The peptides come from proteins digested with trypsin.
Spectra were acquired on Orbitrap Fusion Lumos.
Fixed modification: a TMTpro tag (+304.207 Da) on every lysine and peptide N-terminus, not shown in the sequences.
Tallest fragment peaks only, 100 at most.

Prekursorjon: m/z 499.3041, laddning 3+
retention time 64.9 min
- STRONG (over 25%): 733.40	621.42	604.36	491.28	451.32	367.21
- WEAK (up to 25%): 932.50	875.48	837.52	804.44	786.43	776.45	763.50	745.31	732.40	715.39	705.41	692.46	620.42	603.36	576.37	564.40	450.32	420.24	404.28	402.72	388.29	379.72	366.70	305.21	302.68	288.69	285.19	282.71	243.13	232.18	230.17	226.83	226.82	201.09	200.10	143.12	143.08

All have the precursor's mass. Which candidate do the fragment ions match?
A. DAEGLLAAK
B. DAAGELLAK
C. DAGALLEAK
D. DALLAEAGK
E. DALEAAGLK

Option E: DALEAAGLK.

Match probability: 99%
Identified fragments: y1 451.32; y2 564.40; y2²⁺ 282.71; y3 621.42; y4 692.46; y5 763.50; b1 420.24; b2 491.28; b3 604.36; b4 733.40; b5 804.44; b6 875.48; b7 932.50; b4-H2O 715.39; b5-H2O 786.43; a3 576.37; a4 705.41; a5 776.45; int(AA) 143.08; int(AAG) 200.10; int(EA) 201.09; int(LE) 243.13; intact tag 305.21